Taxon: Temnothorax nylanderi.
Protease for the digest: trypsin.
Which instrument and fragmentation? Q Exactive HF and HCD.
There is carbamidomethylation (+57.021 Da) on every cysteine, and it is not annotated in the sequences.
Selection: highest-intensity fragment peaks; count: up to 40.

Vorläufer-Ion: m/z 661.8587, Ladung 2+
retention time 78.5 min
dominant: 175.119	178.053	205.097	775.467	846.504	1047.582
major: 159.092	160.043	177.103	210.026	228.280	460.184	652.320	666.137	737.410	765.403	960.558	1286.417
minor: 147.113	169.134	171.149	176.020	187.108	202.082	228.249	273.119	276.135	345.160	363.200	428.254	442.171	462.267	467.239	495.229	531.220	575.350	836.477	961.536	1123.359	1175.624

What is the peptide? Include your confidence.
  FGASNAISLVSTR [0.99]

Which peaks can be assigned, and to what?
175.12 -> y1; 177.10 -> a2; 187.11 -> internal VS; 202.08 -> internal SN; 205.10 -> b2; 273.12 -> internal ASN; 276.14 -> b3; 345.16 -> b4-H2O; 363.20 -> y3; 460.18 -> b5-NH3; 462.27 -> y4; 531.22 -> b6-NH3; 575.35 -> y5; 775.47 -> y7; 846.50 -> y8; 960.56 -> y9; 1047.58 -> y10

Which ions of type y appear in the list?
y1, y3, y4, y5, y7, y8, y9 and y10.

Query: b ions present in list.
b2 and b3.

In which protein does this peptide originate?
Delta-1-pyrroline-5-carboxylate synthase (LOC112463194, A0A6J1QRS7, Temnothorax curvispinosus), residues 518 to 530; it is shared, with other genes numbering 1.

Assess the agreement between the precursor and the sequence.
The error is +2.9 ppm relative to the theoretical m/z of 661.8568.